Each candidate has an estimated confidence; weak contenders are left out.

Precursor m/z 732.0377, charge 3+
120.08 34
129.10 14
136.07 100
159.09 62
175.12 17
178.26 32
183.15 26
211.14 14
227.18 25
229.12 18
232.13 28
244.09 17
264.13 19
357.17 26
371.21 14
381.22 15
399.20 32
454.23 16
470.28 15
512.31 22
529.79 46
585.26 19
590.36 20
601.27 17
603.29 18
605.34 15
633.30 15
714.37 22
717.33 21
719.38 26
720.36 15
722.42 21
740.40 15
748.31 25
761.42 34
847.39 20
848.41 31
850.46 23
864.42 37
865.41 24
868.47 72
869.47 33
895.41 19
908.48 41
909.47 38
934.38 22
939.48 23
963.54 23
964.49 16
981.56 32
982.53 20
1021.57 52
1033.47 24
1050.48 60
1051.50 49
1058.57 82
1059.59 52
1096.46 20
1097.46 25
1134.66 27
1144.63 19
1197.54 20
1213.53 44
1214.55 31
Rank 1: no reliable match
Neutral mass: 2193.091 Da

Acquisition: Sample details: organism: Saccharomyces cerevisiae. For digestion, trypsin was used. The fragmentation method was HCD.